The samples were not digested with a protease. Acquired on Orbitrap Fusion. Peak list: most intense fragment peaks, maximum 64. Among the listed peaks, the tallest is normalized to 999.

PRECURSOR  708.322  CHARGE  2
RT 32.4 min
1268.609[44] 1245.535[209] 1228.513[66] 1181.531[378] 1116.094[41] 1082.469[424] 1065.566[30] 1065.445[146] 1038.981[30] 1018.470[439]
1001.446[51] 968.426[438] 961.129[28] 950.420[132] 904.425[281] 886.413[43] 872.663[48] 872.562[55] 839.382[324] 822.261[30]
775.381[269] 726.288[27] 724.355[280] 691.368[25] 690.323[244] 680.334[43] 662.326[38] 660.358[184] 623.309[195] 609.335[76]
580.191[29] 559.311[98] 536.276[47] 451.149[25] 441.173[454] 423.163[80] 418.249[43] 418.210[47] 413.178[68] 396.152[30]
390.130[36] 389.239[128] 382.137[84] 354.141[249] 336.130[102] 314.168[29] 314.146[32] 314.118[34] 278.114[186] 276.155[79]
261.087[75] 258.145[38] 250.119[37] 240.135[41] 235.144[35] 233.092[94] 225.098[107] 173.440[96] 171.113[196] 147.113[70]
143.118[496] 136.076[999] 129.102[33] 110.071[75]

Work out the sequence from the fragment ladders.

The precursor sits at m/z 708.322 with charge 2+, so the neutral mass is 1414.629 Da.

From a start of water plus a proton (19.018), the y ions read from the C-terminal end:
y1 147.113: +128.095 = K
y2 276.155: +129.042 = E
y3 389.239: +113.084 = L/I
y4 536.276: +147.037 = M(+15.99)
y5 623.309: +87.033 = S
y6 724.355: +101.046 = T
y7 839.382: +115.027 = D
y8 968.426: +129.044 = E
y9 1082.469: +114.043 = N
y10 1245.535: +163.066 = Y
From the final y ion to the whole peptide (MH+): 170.10 = a gap (could be A + V, or G + L/I, in either order)

What the steps support is (170.10 Da)YNEDTSM[Oxidation]LEK; they leave the rest open. Each L may be isoleucine.

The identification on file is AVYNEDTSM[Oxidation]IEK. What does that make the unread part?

The gap of 170.10 is AV, calculated 170.106.
Peptide mass: 1414.629 Da (calculated).

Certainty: 0.99
Matched peaks:
  129.102 y1-H2O
  136.076 immonium Y
  143.118 a2
  147.113 y1
  171.113 b2
  250.119 int YN-CO
  258.145 y2-H2O
  276.155 y2
  278.114 int YN
  389.239 y3
  451.149 int DTSM[Oxidation]
  536.276 y4
  559.311 y5-CH4SO
  623.309 y5
  660.358 y6-CH4SO
  724.355 y6
  775.381 y7-CH4SO
  839.382 y7
  904.425 y8-CH4SO
  950.420 y8-H2O
  968.426 y8
  1018.470 y9-CH4SO
  1065.445 y9-NH3
  1082.469 y9
  1181.531 y10-CH4SO
  1228.513 y10-NH3
  1245.535 y10